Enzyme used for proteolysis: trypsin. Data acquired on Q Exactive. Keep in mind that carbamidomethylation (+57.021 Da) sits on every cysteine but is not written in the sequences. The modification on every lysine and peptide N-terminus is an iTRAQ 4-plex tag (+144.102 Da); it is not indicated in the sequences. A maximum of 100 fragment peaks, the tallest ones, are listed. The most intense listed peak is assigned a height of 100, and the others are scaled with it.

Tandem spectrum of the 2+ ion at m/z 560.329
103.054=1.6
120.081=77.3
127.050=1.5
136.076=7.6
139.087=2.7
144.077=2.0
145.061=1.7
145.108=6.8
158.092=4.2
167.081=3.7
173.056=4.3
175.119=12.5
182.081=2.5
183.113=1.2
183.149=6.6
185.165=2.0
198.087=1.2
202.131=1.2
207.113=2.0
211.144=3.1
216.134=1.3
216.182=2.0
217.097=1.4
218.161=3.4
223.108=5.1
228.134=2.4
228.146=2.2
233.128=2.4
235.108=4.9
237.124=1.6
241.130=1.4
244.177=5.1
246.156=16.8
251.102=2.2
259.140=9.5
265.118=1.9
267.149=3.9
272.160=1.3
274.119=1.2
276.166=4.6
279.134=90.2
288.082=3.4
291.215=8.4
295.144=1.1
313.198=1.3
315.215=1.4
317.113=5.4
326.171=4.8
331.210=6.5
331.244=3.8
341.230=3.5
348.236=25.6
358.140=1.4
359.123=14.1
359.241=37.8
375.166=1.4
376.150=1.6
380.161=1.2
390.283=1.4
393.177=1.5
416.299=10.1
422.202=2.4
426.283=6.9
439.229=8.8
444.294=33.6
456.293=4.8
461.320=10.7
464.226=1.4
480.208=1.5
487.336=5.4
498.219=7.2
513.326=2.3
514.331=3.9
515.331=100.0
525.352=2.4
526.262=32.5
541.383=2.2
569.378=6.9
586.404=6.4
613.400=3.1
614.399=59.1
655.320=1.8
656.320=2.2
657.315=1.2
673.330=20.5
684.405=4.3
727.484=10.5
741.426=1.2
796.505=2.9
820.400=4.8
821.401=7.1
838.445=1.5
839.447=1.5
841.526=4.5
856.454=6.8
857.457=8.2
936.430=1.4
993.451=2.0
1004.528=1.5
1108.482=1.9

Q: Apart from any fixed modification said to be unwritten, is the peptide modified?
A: No, nothing to report.

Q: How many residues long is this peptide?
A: It contains 9 residues.

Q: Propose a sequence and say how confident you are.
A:
1) VSLAVLNPY [99%]

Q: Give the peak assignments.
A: 136.08 Imm-Y, 145.11 intact tag, 182.08 y1, 216.18 a1, 228.13 internal LN, 244.18 b1, 272.16 internal SLA, 279.13 y2, 313.20 b2-H2O, 331.21 b2, 375.17 y3-H2O, 376.15 y3-NH3, 393.18 y3, 416.30 a3, 426.28 b3-H2O, 444.29 b3, 487.34 a4, 515.33 b4, 586.40 a5, 614.40 b5, 727.48 b6, 841.53 b7

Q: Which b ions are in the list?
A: b1, b2, b3, b4, b5, b6 and b7.